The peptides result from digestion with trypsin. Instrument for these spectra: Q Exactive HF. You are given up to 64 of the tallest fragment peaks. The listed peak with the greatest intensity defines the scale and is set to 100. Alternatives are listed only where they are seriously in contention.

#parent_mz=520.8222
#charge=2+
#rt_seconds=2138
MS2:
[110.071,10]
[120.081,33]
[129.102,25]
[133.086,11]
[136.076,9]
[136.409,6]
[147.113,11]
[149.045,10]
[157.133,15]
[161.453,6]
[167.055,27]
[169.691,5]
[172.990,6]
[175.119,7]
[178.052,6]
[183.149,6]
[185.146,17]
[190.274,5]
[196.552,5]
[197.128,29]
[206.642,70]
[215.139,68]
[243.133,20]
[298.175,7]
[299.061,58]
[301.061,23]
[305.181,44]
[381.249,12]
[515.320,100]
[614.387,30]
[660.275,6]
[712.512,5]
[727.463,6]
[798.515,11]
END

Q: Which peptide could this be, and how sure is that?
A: ELAIVPISAK (99%)

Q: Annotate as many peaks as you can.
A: 147.113 [y1]; 305.181 [y3]; 515.320 [y5]; 614.387 [y6]; 727.463 [y7]; 798.515 [y8]; 243.133 [b2]; 129.102 [y1-H2O]; 215.139 [a2]; 197.128 [internal VP]; 298.175 [internal PIS]; 381.249 [internal AIVP]

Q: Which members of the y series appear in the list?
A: y1, y3, y5, y6, y7 and y8.